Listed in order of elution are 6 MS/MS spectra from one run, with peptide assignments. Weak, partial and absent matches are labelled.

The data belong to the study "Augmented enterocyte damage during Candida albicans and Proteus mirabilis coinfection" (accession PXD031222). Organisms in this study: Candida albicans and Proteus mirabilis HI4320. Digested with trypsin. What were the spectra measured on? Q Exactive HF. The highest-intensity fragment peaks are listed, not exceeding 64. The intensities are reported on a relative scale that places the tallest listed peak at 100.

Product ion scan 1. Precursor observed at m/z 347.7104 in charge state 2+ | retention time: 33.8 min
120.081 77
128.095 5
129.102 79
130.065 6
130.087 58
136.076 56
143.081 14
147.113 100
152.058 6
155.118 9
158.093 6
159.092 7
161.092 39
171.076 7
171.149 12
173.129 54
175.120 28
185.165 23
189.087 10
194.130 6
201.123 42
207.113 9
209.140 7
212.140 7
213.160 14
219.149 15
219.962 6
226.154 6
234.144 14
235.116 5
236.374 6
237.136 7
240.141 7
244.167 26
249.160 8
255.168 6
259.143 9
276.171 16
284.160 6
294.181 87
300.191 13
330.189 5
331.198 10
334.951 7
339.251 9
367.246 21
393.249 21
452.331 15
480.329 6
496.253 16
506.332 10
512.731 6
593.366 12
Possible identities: unknown

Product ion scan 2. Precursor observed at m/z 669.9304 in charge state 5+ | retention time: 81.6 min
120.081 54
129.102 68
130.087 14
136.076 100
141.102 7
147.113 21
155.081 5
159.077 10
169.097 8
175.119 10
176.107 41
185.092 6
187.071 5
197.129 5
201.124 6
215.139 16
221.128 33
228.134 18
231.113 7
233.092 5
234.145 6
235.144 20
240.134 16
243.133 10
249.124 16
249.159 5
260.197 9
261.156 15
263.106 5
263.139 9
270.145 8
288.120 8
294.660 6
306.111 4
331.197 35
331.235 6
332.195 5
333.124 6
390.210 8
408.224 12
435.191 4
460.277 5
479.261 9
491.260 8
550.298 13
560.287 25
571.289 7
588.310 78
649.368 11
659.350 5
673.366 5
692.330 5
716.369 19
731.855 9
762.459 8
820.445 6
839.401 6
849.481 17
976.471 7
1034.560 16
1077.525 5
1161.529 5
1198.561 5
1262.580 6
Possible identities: no confident match
Several fragments fit a peptide of similar m/z: FTGEISLTGQHFVM(ox)DPSK [z=3] - 147.113 y1+ | 234.145 y2+ | 249.124 b2+ | 331.197 y3+ | 435.191 b4+ | 692.330 y6+ | 839.401 y7+ | 1161.529 y10+ | 1262.580 y11+

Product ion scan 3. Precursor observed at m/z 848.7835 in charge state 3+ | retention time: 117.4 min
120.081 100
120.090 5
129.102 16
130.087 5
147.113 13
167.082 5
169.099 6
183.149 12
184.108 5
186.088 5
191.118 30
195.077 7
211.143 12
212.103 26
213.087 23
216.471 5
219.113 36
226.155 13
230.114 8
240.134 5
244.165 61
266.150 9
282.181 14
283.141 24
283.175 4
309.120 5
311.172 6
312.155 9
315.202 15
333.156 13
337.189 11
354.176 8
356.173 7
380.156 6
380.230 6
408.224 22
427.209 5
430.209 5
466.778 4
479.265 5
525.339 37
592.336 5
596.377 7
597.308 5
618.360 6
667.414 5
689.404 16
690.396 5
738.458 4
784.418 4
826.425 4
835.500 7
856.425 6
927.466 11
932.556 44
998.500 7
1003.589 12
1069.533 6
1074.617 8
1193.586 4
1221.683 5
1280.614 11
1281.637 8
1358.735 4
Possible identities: no peptide assigned

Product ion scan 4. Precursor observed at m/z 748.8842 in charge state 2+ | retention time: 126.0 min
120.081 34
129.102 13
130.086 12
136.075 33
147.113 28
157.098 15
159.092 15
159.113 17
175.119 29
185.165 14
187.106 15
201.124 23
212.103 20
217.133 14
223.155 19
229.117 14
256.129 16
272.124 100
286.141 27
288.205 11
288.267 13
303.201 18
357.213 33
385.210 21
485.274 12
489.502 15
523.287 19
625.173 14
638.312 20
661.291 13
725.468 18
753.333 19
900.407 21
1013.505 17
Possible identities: none found

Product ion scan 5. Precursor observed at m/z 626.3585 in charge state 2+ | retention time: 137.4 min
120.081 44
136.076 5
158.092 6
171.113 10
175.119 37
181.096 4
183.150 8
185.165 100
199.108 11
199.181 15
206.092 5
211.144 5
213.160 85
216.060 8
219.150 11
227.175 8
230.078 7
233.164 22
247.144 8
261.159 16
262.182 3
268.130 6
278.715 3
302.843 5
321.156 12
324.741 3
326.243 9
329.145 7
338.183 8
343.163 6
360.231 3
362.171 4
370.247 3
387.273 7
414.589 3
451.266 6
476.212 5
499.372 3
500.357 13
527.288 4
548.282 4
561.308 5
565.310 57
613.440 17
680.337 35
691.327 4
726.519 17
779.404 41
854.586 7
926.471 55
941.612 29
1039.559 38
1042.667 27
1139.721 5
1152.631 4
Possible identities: no peptide assigned
Several fragments fit a peptide of similar m/z: IPTSQLILLVR [z=2] - 175.119 y1+ | 211.144 b2+ | 387.273 y3+ | 500.357 y4+ | 613.440 y5+ | 726.519 y6+ | 854.586 y7+ | 941.612 y8+ | 1042.667 y9+ | 1139.721 y10+

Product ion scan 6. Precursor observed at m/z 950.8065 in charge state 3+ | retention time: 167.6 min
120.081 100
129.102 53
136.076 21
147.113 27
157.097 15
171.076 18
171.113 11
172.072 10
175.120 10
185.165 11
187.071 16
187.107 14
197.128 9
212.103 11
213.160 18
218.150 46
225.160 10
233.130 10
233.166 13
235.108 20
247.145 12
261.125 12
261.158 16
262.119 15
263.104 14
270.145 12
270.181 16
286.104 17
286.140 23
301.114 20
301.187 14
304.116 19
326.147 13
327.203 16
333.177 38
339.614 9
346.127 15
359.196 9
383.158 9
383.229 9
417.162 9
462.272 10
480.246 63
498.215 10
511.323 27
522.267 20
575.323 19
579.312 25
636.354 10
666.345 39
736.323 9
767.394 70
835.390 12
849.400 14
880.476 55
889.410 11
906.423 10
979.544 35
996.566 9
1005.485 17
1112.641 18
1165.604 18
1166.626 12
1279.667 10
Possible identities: unidentified